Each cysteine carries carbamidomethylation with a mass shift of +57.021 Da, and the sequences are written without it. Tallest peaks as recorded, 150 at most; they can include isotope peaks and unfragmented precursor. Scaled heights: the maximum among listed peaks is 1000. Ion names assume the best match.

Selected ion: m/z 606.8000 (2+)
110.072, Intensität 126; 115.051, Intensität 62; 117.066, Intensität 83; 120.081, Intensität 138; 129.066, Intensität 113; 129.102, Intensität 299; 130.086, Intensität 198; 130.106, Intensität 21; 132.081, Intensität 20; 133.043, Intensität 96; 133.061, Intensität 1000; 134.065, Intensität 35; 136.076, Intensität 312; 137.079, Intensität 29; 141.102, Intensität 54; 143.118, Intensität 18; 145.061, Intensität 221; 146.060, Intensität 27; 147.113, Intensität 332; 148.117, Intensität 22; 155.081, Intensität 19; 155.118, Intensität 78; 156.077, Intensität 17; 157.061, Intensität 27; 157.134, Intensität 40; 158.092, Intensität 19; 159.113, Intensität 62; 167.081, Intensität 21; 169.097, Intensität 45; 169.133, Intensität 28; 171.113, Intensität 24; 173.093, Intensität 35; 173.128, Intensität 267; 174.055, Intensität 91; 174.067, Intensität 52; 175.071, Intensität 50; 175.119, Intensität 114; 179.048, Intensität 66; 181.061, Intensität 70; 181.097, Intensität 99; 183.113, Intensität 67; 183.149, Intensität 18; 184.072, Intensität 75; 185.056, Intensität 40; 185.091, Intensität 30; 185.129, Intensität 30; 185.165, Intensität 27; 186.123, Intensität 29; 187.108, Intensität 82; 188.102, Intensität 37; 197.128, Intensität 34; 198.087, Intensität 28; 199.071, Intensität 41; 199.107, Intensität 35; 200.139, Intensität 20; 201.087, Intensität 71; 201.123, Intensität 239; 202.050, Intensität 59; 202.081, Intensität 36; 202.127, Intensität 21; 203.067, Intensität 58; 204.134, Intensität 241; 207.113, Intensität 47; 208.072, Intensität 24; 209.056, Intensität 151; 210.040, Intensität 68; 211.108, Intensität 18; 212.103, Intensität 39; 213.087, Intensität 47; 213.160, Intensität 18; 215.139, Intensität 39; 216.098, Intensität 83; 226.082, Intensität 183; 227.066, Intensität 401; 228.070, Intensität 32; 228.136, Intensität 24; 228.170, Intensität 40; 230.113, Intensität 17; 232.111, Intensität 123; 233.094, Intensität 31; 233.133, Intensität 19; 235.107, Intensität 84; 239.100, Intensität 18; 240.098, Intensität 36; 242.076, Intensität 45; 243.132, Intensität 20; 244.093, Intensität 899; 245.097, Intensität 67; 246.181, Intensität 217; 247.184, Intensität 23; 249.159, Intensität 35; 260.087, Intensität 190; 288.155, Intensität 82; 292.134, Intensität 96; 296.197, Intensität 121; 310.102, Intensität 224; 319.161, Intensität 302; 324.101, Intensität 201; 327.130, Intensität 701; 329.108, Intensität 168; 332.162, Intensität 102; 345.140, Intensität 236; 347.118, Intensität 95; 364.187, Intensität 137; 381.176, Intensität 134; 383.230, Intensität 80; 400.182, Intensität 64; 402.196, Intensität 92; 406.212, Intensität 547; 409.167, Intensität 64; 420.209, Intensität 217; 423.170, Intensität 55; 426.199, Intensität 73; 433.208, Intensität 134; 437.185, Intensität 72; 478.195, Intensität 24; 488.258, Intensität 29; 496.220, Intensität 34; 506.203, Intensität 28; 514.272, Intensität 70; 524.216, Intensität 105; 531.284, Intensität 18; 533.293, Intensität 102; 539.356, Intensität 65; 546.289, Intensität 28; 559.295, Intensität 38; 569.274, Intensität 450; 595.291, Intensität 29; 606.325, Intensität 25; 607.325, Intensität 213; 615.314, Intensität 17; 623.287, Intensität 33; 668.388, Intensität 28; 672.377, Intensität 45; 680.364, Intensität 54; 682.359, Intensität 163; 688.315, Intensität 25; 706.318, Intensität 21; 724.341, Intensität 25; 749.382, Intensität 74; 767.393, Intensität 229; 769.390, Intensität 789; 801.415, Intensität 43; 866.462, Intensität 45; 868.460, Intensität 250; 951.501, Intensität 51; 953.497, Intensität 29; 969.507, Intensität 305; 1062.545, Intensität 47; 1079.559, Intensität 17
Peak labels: 147.113 [y1], 246.181 [y2], 406.212 [y3], 569.274 [y4], 682.359 [y5], 769.390 [y6], 868.460 [y7], 969.507 [y8], 244.093 [b2], 345.140 [b3], 129.102 [y1-H2O], 130.086 [y1-NH3], 228.170 [y2-H2O], 951.501 [y8-H2O], 1079.559 [y9-H2O], 226.082 [b2-H2O], 227.066 [b2-NH3], 327.130 [b3-H2O], 426.199 [b4-H2O], 216.098 [a2], 159.113 [int. VS-CO], 169.097 [int. VS-H2O], 173.128 [int. TV-CO], 183.113 [int. TV-H2O], 187.108 [int. VS], 201.123 [int. TV], 212.103 [int. QT-H2O], 230.113 [int. QT], 288.155 [int. TVS], 324.101 [int. YC], 364.187 [int. SLY], 423.170 [int. YCV], 437.185 [int. LYC], 524.216 [int. SLYC], 133.043 [Imm-C(cam)], 136.076 [Imm-Y], 130.106 [y1-H2O 13C], 137.079 [Imm-Y 13C], 148.117 [y1 13C], 202.127 [int. TV 13C], 228.070 [b2-NH3 13C], 245.097 [b2 13C], 247.184 [y2 13C]
Proposed sequence: DQTVSLYCVK
Match confidence: 99%
Modifications: only the fixed ones | Calculated monoisotopic mass: 1211.5856 Da | Mass error: -0.1 ppm | Explained intensity: 51% | Cleavages seen: 8 of 9 | Observed mass: 1211.585 Da

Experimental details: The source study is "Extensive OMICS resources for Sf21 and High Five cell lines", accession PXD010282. The study covers Spodoptera frugiperda and Trichoplusia ni. Experimental condition: strain: Sf21; material: cells; extract: tryptic peptides, high pH reversed-phase prefractionated; method: MaxQuant Andromeda peak list, HCD FTMS. Cleavage enzyme: trypsin. The software merged each recognised isotope cluster into one peak at charge 1.